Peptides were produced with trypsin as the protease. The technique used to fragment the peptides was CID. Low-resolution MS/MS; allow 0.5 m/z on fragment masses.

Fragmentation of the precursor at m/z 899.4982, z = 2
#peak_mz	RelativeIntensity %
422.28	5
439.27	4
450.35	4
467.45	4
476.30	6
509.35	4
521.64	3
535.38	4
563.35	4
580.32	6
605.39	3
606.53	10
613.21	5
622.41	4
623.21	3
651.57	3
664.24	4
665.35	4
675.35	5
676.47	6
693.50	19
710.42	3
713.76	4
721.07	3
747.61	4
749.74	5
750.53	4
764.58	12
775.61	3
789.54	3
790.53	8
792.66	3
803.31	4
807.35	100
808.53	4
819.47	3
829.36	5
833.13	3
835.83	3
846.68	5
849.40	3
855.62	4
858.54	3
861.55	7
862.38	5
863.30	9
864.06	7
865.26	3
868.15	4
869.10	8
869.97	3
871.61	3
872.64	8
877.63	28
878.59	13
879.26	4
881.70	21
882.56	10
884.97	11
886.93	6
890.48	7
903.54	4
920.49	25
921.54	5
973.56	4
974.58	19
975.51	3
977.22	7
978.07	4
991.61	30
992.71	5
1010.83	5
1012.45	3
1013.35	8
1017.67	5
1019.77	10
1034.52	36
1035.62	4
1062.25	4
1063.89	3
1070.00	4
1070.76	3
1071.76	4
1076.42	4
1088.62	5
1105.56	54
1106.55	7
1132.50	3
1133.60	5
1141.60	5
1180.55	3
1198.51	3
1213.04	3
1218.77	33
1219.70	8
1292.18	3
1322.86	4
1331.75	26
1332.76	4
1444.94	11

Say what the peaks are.
439.27 is a5, 450.35 is b5-NH3, 476.30 is y4, 563.35 is b6-NH3, 580.32 is b6, 605.39 is y5-H2O, 675.35 is b7-H2O, 676.47 is b7-NH3, 693.50 is b7, 710.42 is y6, 764.58 is b8, 790.53 is y7-NH3, 807.35 is y7, 808.53 is y7 isotope, 861.55 is b9-NH3, 862.38 is b9-NH3 isotope, 920.49 is y8, 921.54 is y8 isotope, 973.56 is b10-H2O, 974.58 is b10-NH3, 975.51 is b10-NH3 isotope, 991.61 is b10, 992.71 is b10 isotope, 1034.52 is y9, 1035.62 is y9 isotope, 1105.56 is y10, 1106.55 is y10 isotope, 1218.77 is y11, 1219.70 is y11 isotope, 1322.86 is b13, 1331.75 is y12, 1332.76 is y12 isotope, 1444.94 is y13

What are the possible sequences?
APGQILLANLPSFSNQK
Estimated probability: 99%

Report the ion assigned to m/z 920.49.
The peak at m/z 920.49 is assigned to y8, which represents the last 8 residues (LPSFSNQK), charge 1+.